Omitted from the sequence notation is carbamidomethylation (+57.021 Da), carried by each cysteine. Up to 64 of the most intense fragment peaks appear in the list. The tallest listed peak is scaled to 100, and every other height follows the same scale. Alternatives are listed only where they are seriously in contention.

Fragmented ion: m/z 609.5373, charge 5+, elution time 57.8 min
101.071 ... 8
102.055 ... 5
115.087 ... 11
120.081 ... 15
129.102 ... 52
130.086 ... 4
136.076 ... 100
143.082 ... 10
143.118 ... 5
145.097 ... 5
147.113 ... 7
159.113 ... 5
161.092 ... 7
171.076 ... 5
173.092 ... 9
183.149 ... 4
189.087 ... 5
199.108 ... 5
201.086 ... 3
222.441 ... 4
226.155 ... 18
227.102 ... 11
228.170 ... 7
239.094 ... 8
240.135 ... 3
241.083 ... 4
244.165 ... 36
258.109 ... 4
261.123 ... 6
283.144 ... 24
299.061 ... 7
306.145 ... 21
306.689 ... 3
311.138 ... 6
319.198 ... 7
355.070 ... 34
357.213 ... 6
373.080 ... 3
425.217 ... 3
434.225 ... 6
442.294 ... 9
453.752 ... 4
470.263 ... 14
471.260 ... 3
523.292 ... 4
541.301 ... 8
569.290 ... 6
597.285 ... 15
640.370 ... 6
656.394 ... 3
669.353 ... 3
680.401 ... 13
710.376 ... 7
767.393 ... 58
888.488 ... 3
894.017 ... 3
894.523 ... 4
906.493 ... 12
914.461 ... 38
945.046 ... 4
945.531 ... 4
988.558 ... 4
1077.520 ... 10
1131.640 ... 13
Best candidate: VKEPSVQEATSTSDILKVPKPEPIPEPK (fairly high)
Elemental formula: C136H227N33O45
Theoretical neutral mass: 3042.6489 Da
Precursor mass error: +0.4 ppm
Intensity explained: 31%
Protein: Serine/arginine repetitive matrix protein 1 (SRRM1, Q8IYB3)
Location: 230-257
Precursor neutral mass: 3042.650 Da
Peak labels: {"y1 +K": 147.113, "y2 +P": 244.165, "y4 +PE": 470.263, "y6 +PI": 680.401, "y8 +PE": 906.493, "y8^2": 453.752, "y10 +PK": 1131.640, "y16^2": 894.017, "b2 +VK": 228.170, "b3 +E": 357.213, "b5 +PS": 541.301, "b6 +V": 640.370, "y1-H2O": 129.102, "y1-NH3": 130.086, "y2-H2O": 226.155, "y8-H2O": 888.488, "b5-H2O": 523.292, "imm. Q": 101.071, "imm. E": 102.055, "y16^2+i": 894.523}

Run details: Species: Homo sapiens. Sample conditions: material: colon tissue; method: LC-MS/MS, Q Exactive HF. The digestion used trypsin. Fragmentation by HCD.